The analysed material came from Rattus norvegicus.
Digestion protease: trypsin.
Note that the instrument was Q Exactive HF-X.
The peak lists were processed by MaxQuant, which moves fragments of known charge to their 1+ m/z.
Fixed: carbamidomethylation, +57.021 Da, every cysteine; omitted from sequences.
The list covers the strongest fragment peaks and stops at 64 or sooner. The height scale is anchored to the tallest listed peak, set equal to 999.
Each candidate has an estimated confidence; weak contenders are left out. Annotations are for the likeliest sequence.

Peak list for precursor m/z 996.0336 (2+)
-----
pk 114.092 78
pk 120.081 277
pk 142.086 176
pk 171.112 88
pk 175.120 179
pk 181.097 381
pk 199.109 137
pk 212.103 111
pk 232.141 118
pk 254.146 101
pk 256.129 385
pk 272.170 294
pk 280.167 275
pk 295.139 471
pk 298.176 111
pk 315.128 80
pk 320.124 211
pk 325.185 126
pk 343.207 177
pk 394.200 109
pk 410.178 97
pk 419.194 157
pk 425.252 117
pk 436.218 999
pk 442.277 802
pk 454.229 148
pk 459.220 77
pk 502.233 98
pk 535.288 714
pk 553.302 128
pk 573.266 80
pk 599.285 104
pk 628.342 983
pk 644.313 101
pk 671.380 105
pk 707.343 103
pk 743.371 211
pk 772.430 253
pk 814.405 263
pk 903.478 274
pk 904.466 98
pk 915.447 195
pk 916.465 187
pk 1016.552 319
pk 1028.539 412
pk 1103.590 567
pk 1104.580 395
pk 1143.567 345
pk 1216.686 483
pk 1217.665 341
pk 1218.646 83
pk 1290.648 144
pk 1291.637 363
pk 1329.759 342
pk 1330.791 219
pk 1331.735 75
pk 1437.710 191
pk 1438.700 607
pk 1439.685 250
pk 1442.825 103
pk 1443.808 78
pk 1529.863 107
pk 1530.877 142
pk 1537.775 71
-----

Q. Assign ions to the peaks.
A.
1103.590,y10
1216.686,y11
1329.759,y12
1016.552,y9
272.170,y2
120.081,immonium F
903.478,y8
772.430,y7
320.124,b3
175.120,y1
343.207,y3
1530.877,y14 13C
1529.863,y14
671.380,y6
1442.825,y13
644.313,b7-18
315.128,int(GDAA)

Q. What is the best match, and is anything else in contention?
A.
1. FGDAASLLLSLMTSQIAPR	secure

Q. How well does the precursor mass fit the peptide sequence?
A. The theoretical m/z is 996.0352, which gives an error of -1.6 ppm.

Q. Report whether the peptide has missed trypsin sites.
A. The peptide contains none.